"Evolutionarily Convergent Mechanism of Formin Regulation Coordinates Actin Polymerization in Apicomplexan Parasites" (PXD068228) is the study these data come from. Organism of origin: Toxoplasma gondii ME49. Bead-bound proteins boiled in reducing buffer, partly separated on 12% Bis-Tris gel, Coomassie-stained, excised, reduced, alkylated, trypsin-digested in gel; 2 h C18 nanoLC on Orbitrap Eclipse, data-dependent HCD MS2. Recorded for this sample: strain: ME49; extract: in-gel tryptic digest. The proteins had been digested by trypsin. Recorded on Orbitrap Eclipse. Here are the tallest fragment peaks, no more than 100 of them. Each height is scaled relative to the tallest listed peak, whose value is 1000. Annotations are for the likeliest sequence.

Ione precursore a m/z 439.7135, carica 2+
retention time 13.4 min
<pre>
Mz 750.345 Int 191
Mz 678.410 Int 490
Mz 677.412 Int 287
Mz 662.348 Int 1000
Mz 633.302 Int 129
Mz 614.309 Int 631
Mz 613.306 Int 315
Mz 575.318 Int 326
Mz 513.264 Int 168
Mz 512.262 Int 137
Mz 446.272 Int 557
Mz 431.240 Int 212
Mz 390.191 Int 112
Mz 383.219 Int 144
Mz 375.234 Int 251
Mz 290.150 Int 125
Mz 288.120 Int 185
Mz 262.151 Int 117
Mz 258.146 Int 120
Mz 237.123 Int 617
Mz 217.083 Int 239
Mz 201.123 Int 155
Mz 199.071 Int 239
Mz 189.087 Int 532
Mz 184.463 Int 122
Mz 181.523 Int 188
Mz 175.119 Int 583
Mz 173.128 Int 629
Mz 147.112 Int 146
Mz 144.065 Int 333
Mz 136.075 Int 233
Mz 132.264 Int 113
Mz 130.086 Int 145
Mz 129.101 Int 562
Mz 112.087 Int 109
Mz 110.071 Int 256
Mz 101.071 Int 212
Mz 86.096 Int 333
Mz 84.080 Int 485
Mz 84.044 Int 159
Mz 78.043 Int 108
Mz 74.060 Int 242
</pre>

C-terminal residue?
Arginine, R.

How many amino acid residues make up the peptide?
Peptide length = 8 residues.

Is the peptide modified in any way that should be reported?
No, none.

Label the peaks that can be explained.
175.119 (y1), 262.151 (y2), 375.234 (y3), 446.272 (y4), 575.318 (y5), 662.348 (y6), 217.083 (b2), 199.071 (b2-H2O), 189.087 (a2), 288.120 (int. SEA), 74.060 (imm T), 84.044 (imm E-H2O), 86.096 (imm L/I), 112.087 (imm R-NH3)

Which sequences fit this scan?
- DTSEALSR (0.99)

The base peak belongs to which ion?
At m/z 662.348: y6, corresponding to the last 6 residues (SEALSR), charge 1+.

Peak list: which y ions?
y1, y2, y3, y4, y5 and y6.